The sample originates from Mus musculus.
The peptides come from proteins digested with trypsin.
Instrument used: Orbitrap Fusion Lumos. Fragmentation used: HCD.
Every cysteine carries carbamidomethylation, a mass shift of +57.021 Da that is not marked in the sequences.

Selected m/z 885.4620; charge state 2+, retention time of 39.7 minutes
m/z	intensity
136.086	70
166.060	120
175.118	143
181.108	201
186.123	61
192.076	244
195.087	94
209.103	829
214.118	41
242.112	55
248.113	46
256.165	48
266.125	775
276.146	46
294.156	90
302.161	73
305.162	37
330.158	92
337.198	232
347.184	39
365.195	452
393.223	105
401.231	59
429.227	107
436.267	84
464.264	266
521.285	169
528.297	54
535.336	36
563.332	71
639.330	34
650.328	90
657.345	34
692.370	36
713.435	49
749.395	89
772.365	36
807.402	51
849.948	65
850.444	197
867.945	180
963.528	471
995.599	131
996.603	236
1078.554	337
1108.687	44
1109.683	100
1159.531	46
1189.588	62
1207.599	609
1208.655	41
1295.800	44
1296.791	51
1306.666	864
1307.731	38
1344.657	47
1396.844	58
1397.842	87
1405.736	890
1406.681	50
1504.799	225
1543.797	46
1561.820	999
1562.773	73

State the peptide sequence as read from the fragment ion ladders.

Precursor: m/z 885.4620; charge: 2+; neutral mass: 1768.909 Da.

y ladder, read from the C-terminal end, beginning with water plus a proton (19.018):
y1 175.118: +156.100 = R
y3 393.223: +218.105 = a gap (could be A + F, in either order)
y4 521.285: +128.062 = Q
y5 650.328: +129.043 = E
y6 749.395: +99.067 = V
y7 850.444: +101.049 = T
y8 963.528: +113.084 = L/I
y9 1078.554: +115.026 = D
y10 1207.599: +129.045 = E
y11 1306.666: +99.067 = V
y12 1405.736: +99.070 = V
y13 1504.799: +99.063 = V
y14 1561.820: +57.021 = G
Step from the final y ion to the whole peptide (MH+): 208.10 = a gap (could be A + H, in either order)

With a proton (1.007) as the starting point, the b ladder from the N-terminus reads:
b2 209.103: +208.096 = a gap (could be A + H, in either order)
b3 266.125: +57.022 = G
b4 365.195: +99.070 = V
b5 464.264: +99.069 = V
b6 563.332: +99.068 = V
b7 692.370: +129.038 = E
b8 807.402: +115.032 = D

Together the steps give {208.096}GVVVEDLTVEQ{218.105}R, with each open stretch written as its mass. Read L as L or I.

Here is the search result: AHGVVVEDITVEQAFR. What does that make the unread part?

208.096 = AH (calculated 208.096)
218.105 = AF (calculated 218.106)
The whole peptide comes to 1768.911 Da, against 1768.909 measured.

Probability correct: 99%
Assignments: y1 (175.118), a2 (181.108), HG internal (195.087), b2 (209.103), b3-H2O (248.113), GVV internal (256.165), b3 (266.125), HGV internal (294.156), y2-NH3 (305.162), a4 (337.198), b4-H2O (347.184), b4 (365.195), y3 (393.223), a5 (436.267), b5 (464.264), y4 (521.285), a6 (535.336), b6 (563.332), y5 (650.328), b7 (692.370), y6 (749.395), b8 (807.402), y15²⁺ (849.948), y7 (850.444), y8 (963.528), y9 (1078.554), y10-H2O (1189.588), y10 (1207.599), y11 (1306.666), y12 (1405.736), y13 (1504.799), y14 (1561.820)